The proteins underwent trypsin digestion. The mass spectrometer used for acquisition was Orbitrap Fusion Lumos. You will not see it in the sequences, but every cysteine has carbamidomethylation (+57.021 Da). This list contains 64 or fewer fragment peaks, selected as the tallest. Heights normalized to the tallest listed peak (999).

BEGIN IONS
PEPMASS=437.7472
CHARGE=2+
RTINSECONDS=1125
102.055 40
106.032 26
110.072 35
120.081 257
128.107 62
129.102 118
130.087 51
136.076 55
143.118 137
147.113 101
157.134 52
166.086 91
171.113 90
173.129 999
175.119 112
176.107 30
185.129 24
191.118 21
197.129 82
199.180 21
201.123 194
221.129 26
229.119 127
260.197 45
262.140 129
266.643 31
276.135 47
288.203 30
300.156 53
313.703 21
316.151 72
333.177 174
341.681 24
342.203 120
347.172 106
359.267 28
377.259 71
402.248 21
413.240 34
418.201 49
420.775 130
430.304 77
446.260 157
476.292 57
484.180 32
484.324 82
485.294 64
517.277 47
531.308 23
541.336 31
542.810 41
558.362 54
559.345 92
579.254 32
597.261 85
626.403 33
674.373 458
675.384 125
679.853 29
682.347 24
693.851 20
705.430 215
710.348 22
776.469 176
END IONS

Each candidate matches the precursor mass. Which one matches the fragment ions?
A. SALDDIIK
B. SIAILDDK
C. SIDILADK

Best fit: C
Series b and y, matched ions: 2 for A, 4 for B and 8 for C.

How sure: almost certain, 99%
Identified fragments: 147.11 = y1 | 262.14 = y2 | 333.18 = y3 | 446.26 = y4 | 559.35 = y5 | 674.37 = y6 | 201.12 = b2 | 316.15 = b3 | 129.10 = y1-H2O | 130.09 = y1-NH3 | 541.34 = y5-H2O | 173.13 = a2 | 157.13 = internal LA-CO | 185.13 = internal LA | 229.12 = internal ID | 300.16 = internal LAD | 342.20 = internal IDI | 413.24 = internal DILA
Likely co-fragmented peptide: VAFQAVIK (2+, m/z 438.27): 171.11 = b2 | 260.20 = y2 | 359.27 = y3 | 430.30 = y4 | 517.28 = b5 | 558.36 = y5 | 705.43 = y6 | 776.47 = y7